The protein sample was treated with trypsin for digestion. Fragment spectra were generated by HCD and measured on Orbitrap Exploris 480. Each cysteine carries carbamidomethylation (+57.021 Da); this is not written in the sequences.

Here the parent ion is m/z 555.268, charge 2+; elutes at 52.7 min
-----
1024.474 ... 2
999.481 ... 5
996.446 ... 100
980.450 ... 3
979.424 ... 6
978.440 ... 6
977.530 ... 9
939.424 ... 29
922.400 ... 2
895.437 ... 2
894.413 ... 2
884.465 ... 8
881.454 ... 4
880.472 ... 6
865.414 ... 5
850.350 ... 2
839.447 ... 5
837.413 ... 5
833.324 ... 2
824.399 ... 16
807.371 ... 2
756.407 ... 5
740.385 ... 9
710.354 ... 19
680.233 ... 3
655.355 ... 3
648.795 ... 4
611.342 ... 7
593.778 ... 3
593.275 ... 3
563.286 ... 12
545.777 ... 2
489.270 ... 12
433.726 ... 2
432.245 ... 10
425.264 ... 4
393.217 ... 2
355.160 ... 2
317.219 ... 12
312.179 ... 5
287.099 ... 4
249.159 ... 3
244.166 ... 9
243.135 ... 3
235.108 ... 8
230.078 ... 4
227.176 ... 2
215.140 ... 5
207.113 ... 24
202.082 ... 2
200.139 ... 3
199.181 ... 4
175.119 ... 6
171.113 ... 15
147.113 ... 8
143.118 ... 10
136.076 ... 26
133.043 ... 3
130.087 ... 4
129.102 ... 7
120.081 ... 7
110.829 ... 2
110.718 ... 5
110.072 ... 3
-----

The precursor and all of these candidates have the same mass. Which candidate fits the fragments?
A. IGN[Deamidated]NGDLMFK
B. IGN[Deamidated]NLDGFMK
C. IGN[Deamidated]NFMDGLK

C - IGN[Deamidated]NFMDGLK.

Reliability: 0.95
Matched peaks: {"120.081": "F immonium", "129.102": "y1-H2O", "130.087": "y1-NH3", "143.118": "a2", "147.113": "y1", "171.113": "b2", "202.082": "internal N[Deamidated]N-CO", "230.078": "internal N[Deamidated]N", "287.099": "internal GN[Deamidated]N", "317.219": "y3", "432.245": "y4", "563.286": "y5", "710.354": "y6", "807.371": "y7-NH3", "824.399": "y7", "922.400": "y8-NH3", "939.424": "y8", "978.440": "y9-H2O", "979.424": "y9-NH3", "996.446": "y9"}